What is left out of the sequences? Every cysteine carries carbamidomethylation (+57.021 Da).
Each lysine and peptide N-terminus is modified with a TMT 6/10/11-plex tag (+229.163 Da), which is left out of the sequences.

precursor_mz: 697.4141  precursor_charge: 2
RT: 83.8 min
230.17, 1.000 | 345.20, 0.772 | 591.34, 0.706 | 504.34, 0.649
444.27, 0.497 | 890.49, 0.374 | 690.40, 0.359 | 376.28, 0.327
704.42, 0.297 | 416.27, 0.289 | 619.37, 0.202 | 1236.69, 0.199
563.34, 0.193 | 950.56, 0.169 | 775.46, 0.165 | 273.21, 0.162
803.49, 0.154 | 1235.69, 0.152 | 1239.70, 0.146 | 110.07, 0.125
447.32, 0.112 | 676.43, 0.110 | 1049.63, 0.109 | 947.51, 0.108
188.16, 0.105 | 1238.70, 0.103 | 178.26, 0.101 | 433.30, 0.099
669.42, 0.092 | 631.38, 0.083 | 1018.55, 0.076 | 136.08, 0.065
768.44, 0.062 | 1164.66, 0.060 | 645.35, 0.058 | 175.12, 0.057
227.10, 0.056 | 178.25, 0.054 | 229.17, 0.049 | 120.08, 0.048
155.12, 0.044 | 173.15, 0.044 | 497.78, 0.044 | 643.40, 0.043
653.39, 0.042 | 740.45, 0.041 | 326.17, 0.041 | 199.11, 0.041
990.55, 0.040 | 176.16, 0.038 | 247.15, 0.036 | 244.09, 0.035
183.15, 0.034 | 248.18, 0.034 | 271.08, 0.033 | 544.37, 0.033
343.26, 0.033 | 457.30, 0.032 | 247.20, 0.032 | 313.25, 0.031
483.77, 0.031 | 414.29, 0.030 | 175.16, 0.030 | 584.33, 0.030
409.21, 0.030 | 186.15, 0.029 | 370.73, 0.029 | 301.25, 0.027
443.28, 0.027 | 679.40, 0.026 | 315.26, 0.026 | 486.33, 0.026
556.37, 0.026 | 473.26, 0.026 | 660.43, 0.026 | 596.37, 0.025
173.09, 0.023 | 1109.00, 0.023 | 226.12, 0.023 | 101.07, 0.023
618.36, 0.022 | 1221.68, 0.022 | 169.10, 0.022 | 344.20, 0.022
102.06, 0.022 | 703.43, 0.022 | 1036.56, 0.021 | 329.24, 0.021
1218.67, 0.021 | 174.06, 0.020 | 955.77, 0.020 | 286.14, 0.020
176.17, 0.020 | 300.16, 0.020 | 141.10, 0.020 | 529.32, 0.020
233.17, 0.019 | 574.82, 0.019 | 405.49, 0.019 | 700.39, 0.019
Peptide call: DVFIADGAK (confident)
Mods: only the fixed ones | Formula: C58[13C]8H106N12[15N]2O18 | Precursor mass error: +8.4 ppm | Cleavages seen: 8 of 8 | Protein's organism: Desulfitobacterium hafniense | Neutral mass: 1392.814 Da
Fragment ions:
mz,ion
120.08,immonium F
230.17,cleaved tag
244.09,int(ADG)
247.15,int(VF)
300.16,int(IAD)
345.20,b1
376.28,y1
416.27,a2
444.27,b2
447.32,y2
486.33,y3-H2O
504.34,y3
563.34,a3
591.34,b3
619.37,y4
676.43,a4
690.40,y5
704.42,b4
775.46,b5
803.49,y6
890.49,b6
947.51,b7
950.56,y7
990.55,a8
1018.55,b8
1049.63,y8

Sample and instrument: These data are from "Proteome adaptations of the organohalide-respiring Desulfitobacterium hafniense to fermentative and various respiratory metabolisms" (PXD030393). This sample is of Desulfitobacterium hafniense DCB-2 origin. Recorded for this sample: strain: DCB-2; material: cells; extract: OFF-Gel peptide fraction; fraction: 01. Cleavage enzyme: trypsin. The fragmentation method was HCD, and the measurements were made on Orbitrap Fusion Lumos.